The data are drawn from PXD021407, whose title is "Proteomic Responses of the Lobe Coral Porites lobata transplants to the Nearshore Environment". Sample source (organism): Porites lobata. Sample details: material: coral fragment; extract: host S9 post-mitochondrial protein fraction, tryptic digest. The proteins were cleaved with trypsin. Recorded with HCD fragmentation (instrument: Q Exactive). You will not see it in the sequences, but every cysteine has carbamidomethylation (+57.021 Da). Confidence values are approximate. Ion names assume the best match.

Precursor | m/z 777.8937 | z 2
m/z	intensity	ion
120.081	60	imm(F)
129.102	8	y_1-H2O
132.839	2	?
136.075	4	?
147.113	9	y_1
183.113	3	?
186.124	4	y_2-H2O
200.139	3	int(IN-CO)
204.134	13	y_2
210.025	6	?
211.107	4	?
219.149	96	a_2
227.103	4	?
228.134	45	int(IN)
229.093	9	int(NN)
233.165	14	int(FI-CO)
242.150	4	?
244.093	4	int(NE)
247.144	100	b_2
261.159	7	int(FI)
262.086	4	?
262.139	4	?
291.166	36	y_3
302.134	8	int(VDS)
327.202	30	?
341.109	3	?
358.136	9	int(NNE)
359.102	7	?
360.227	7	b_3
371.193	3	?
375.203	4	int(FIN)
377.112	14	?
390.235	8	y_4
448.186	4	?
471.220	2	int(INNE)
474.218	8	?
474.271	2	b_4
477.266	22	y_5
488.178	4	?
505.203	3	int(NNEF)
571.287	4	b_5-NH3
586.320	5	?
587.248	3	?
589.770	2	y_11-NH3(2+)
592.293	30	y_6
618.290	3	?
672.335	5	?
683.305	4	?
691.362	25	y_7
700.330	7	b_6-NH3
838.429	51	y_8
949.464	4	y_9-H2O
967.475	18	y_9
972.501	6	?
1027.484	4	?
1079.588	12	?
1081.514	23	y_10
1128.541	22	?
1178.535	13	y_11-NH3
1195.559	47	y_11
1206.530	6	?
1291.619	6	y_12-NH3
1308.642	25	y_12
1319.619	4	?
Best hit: VFINNEFVDSVSGK (99%)
PTMs: none
Share of listed intensity explained: 80%
Cleavages seen: 12 of 13
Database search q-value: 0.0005
Protein's organism: Porites lobata
Precursor neutral mass: 1553.773 Da
Order not shown by the fragments: V1-F2